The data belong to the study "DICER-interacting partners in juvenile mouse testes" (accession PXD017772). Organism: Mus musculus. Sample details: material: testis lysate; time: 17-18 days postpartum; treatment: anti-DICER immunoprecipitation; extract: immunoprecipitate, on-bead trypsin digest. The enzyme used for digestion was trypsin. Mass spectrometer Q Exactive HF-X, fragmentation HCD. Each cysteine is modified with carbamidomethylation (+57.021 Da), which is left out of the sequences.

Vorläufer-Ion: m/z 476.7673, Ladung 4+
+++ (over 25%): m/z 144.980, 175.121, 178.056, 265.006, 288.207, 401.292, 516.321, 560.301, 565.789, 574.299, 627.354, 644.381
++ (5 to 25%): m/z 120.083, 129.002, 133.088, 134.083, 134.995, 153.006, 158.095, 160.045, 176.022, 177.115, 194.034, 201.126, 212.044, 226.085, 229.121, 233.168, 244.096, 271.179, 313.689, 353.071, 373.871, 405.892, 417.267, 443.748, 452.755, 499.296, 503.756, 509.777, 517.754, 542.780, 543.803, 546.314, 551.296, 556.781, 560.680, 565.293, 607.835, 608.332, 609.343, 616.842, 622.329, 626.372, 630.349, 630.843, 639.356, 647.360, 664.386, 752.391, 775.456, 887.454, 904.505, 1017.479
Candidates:
1. IFRETKENEIQDLLR, probability 90%
Chemical formula: C83H138N24O27 | Theoretical neutral mass: 1903.0163 Da | Share of listed intensity explained: 61% | From protein: Nephrocystin-3 (Nphp3, Q7TNH6) | Position in protein: 170-184 | Protein's organism: Mus musculus | Observed mass: 1903.040 Da | Order not shown by the fragments: I1-R3
Peak labels: {"y1": 175.121, "y2": 288.207, "y3": 401.292, "y4": 516.321, "y5": 644.381, "b3": 417.267, "b4": 546.314, "b5": 647.360, "b6": 775.456, "b7": 904.505, "b7++": 452.755, "b8++": 509.777, "b9++": 574.299, "b10++": 630.843, "b12++": 752.391, "y1-NH3": 158.095, "y2-NH3": 271.179, "y4-NH3": 499.296, "y5-H2O": 626.372, "y5-NH3": 627.354, "y5-H2O++": 313.689, "b7-H2O++": 443.748, "b9-NH3++": 565.789, "b10-NH3++": 622.329, "a2": 233.168, "DL-CO internal": 201.126, "EN-H2O internal": 226.085, "DL internal": 229.121, "EN internal": 244.096, "imm(F)": 120.083}